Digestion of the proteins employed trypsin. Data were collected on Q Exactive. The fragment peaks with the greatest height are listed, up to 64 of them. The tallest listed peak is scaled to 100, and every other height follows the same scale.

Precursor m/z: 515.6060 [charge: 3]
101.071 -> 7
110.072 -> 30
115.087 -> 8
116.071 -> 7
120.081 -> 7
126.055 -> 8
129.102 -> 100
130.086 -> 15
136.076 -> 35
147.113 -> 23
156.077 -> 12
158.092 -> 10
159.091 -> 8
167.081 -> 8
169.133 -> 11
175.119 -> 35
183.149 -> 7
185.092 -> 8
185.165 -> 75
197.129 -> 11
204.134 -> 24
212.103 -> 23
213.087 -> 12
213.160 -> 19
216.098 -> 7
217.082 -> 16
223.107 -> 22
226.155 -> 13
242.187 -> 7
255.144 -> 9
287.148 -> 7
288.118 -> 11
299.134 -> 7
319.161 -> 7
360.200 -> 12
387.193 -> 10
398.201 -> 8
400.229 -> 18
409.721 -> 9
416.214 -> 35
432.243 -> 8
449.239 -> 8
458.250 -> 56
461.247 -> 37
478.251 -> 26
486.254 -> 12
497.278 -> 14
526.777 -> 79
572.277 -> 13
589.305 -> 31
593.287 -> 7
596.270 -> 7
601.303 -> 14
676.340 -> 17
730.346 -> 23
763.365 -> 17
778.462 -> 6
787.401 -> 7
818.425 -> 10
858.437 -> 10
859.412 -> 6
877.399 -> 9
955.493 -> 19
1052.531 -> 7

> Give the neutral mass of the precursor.
The calculation (m/z − 1.00728) × 3 returns 1543.796 Da.

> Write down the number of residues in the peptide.
Residue count: 14.

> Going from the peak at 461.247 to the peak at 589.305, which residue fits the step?
gap=128.058; residue=glutamine (Q); residue mass=128.059

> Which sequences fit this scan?
IKSELPNSSQTNAR [0.99]

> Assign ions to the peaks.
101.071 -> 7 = Imm-Q
110.072 -> 30 = ?
115.087 -> 8 = ?
116.071 -> 7 = ?
120.081 -> 7 = ?
126.055 -> 8 = ?
129.102 -> 100 = ?
130.086 -> 15 = ?
136.076 -> 35 = ?
147.113 -> 23 = ?
156.077 -> 12 = ?
158.092 -> 10 = y1-17
159.091 -> 8 = ?
167.081 -> 8 = ?
169.133 -> 11 = ?
175.119 -> 35 = y1
183.149 -> 7 = ?
185.092 -> 8 = ?
185.165 -> 75 = ?
197.129 -> 11 = ?
204.134 -> 24 = ?
212.103 -> 23 = ?
213.087 -> 12 = ?
213.160 -> 19 = ?
216.098 -> 7 = ?
217.082 -> 16 = ?
223.107 -> 22 = ?
226.155 -> 13 = ?
242.187 -> 7 = b2
255.144 -> 9 = ?
287.148 -> 7 = ?
288.118 -> 11 = ?
299.134 -> 7 = ?
319.161 -> 7 = ?
360.200 -> 12 = y3
387.193 -> 10 = ?
398.201 -> 8 = ?
400.229 -> 18 = ?
409.721 -> 9 = ?
416.214 -> 35 = ?
432.243 -> 8 = ?
449.239 -> 8 = ?
458.250 -> 56 = ?
461.247 -> 37 = y4
478.251 -> 26 = ?
486.254 -> 12 = ?
497.278 -> 14 = ?
526.777 -> 79 = ?
572.277 -> 13 = y5-17
589.305 -> 31 = y5
593.287 -> 7 = ?
596.270 -> 7 = ?
601.303 -> 14 = ?
676.340 -> 17 = y6
730.346 -> 23 = ?
763.365 -> 17 = y7
778.462 -> 6 = ?
787.401 -> 7 = ?
818.425 -> 10 = ?
858.437 -> 10 = ?
859.412 -> 6 = y8-18
877.399 -> 9 = y8
955.493 -> 19 = ?
1052.531 -> 7 = ?

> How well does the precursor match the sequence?
Using the theoretical m/z of 515.6058, one obtains an error of +0.5 ppm.

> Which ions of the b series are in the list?
b2.

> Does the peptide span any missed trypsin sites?
Number missed: 1, directly after K2.